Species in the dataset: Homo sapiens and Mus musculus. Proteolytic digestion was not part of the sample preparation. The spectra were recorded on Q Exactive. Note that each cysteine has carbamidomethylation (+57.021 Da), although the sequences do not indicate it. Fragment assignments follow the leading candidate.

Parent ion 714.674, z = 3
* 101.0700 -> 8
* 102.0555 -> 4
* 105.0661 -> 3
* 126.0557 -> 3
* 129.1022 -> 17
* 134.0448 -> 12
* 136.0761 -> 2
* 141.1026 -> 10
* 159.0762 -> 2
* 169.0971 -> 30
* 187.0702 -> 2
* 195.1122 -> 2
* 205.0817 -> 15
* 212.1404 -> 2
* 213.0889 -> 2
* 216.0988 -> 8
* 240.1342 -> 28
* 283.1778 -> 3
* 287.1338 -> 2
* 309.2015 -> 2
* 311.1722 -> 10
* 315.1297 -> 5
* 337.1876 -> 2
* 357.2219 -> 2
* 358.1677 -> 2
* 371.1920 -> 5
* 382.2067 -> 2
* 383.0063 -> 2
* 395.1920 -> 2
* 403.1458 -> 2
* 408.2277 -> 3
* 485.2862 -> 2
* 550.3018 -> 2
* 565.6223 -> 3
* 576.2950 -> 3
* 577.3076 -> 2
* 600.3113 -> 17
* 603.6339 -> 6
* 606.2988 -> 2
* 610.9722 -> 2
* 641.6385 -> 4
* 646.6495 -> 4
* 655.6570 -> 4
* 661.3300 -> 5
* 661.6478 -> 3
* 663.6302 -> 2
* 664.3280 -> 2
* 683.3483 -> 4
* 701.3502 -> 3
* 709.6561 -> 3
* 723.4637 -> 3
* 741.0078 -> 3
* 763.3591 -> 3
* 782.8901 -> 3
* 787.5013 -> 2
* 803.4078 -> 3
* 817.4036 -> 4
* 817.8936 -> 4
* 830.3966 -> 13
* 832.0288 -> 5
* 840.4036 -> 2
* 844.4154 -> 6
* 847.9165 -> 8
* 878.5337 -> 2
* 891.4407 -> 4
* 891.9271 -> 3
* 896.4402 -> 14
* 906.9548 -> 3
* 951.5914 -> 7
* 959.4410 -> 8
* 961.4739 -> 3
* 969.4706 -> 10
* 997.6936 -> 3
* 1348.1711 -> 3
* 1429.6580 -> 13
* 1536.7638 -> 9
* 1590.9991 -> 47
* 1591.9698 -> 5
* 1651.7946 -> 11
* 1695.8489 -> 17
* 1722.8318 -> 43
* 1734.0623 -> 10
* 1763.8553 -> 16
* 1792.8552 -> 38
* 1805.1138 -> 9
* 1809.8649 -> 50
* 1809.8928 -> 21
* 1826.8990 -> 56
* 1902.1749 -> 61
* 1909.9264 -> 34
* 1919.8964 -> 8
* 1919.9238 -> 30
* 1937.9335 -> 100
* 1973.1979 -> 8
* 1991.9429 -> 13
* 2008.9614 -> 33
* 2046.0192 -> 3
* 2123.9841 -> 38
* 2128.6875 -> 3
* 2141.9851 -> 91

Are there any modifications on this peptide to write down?
Negative.

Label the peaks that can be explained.
y(1) at 134.0448, y(2) at 205.0817, b(3) at 357.2219, b(4) at 485.2862, b(5) at 600.3113, b(6) at 701.3502, b(7) at 830.3966, b(8) at 959.4410, b(13)^2 at 782.8901, b(14) at 1651.7946, b(15) at 1722.8318, b(16) at 1809.8649, b(17) at 1937.9335, b(17)^2 at 969.4706, b(18) at 2008.9614, y(2)-H2O at 187.0702, y(3)-H2O at 315.1297, y(4)-NH3 at 403.1458, b(6)-H2O at 683.3483, b(14)-H2O^2 at 817.4036, b(14)-NH3^2 at 817.8936, b(16)-NH3 at 1792.8552, b(16)-H2O^2 at 896.4402, b(17)-H2O at 1919.9238, b(18)-NH3 at 1991.9429, a(17) at 1909.9264, int(ASQ) at 287.1338, imm Q at 101.0700, imm E at 102.0555

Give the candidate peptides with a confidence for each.
RSLQDTEEKSRSFSASQAD
How sure: firm

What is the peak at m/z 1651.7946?
m/z 1651.7946 represents b(14), namely the first 14 residues (RSLQDTEEKSRSFS), charge 1+.

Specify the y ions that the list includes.
y1 and y2.